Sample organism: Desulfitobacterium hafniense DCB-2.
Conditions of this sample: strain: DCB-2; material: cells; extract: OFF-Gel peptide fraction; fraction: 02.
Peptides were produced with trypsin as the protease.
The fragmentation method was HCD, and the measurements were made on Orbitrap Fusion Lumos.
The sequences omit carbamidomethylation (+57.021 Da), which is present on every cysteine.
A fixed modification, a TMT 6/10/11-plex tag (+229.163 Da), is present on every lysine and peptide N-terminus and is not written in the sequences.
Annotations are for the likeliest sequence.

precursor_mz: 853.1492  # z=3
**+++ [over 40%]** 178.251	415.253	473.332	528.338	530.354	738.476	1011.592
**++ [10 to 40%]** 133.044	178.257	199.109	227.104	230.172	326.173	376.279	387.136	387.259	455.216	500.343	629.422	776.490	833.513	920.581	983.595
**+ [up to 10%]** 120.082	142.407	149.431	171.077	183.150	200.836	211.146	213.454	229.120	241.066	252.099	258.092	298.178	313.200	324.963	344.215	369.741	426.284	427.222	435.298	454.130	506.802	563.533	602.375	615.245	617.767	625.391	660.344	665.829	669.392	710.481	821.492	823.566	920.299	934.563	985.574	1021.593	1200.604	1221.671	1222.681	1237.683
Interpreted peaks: y1+ +K (376.279), y2+ +P (473.332), y3+ +G (530.354), y4+ +V (629.422), y5+ +F (776.490), y6+ +G (833.513), y7+ +T (934.563), y8+ +S (1021.593), y10+ +EA (1221.671), b1+ +N (344.215), b2+ +A (415.253), b3+ +L (528.338), b4+ +P (625.391), b5+ +L (738.476), b7+ +LC (1011.592), b9+ +PE (1237.683), a2+ (387.259), a3+ (500.343), a5+ (710.481), a7+ (983.595), int. LP-CO (183.150), int. PE-CO (199.109), int. LP (211.146), int. PE (227.104), int. EV (229.120), int. CP (258.092), int. PEV (326.173), int. CPE (387.136), int. PEVE (455.216), F immonium (120.082), C(cam) immonium (133.044), intact tag (230.172), y10+ M+1 (1222.681)
Interpretation: NALPLLCPEVEASTGFVGPK
ID confidence: 99%
Runners-up: none
Modified residues: only the fixed ones | Monoisotopic mass: 2556.4027 Da | Mass error: +9.0 ppm | Cleavages seen: 16 of 19 | Species: Desulfitobacterium hafniense | Order not fixed by the main ion series: L6-C7, P8-E9, E11-A12